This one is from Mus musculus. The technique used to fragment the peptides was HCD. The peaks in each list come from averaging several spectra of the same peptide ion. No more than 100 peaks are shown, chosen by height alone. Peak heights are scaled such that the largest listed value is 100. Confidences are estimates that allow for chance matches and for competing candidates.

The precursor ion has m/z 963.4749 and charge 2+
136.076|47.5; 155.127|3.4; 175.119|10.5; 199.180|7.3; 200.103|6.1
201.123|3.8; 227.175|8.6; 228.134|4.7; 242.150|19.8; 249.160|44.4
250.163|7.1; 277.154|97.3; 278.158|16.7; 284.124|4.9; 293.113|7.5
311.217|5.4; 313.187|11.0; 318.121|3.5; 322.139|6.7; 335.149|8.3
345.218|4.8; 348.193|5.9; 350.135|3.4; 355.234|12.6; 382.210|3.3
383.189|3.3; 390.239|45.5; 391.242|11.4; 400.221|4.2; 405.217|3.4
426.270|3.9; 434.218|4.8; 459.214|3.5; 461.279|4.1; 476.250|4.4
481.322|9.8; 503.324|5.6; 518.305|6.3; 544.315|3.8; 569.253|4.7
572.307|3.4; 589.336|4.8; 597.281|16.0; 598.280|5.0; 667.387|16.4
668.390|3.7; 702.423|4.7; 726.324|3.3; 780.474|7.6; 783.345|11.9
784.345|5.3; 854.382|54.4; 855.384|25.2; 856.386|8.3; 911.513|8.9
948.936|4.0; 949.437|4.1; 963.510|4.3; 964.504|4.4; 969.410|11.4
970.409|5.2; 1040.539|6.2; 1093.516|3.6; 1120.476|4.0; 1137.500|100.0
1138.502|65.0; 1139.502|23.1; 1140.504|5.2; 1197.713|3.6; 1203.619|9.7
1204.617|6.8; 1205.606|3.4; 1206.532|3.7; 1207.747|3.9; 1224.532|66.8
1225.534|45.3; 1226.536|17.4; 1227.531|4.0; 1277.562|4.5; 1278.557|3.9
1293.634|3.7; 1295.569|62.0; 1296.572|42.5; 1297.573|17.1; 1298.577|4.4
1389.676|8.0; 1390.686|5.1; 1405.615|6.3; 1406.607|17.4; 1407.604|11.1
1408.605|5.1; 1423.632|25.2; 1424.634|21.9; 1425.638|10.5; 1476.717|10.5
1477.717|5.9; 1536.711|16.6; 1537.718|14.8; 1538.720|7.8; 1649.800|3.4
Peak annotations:
m/z 175.119: y1
m/z 335.149: y2
m/z 434.218: y3
m/z 597.281: y4
m/z 726.324: y5
m/z 783.345: y6
m/z 854.382: y7
m/z 969.410: y8
m/z 1137.500: y10
m/z 569.253: y10^2
m/z 1224.532: y11
m/z 1295.569: y12
m/z 1423.632: y13
m/z 1536.711: y14
m/z 1649.800: y15
m/z 277.154: b2
m/z 390.239: b3
m/z 503.324: b4
m/z 702.423: b6
m/z 318.121: y2-NH3
m/z 1120.476: y10-NH3
m/z 1277.562: y12-H2O
m/z 1405.615: y13-H2O
m/z 1406.607: y13-NH3
m/z 249.160: a2
m/z 199.180: internal IL-CO
m/z 200.103: internal QA
m/z 227.175: internal IL
m/z 242.150: internal LQ
m/z 284.124: internal PAD
m/z 293.113: internal EY
m/z 313.187: internal LQA
m/z 350.135: internal GEY
m/z 355.234: internal ILQ
m/z 400.221: internal LQAS
m/z 426.270: internal ILQA
m/z 518.305: internal YILQ
m/z 136.076: immonium Y
m/z 250.163: a2+i
m/z 278.158: b2+i
m/z 391.242: b3+i
m/z 598.280: y4+i
m/z 784.345: y6+i
m/z 855.384: y7+i
m/z 856.386: y7+2i
m/z 970.409: y8+i
m/z 1138.502: y10+i
m/z 1139.502: y10+2i
m/z 1140.504: y10+3i
m/z 1225.534: y11+i
m/z 1226.536: y11+2i
m/z 1227.531: y11+3i
m/z 1278.557: y12-H2O+i
m/z 1296.572: y12+i
m/z 1297.573: y12+2i
m/z 1298.577: y12+3i
m/z 1407.604: y13-NH3+i
m/z 1408.605: y13-NH3+2i
m/z 1424.634: y13+i
m/z 1425.638: y13+2i
m/z 1537.718: y14+i
m/z 1538.720: y14+2i
Top hit: LYILQASPADAGEYVC[Carbamidomethyl]R
Chance of being right: 99%
Modified residues: carbamidomethylation on C16; Elemental formula: C85H132N22O27S; Calculated mass: 1924.9353 Da; Bonds covered: 14 of 16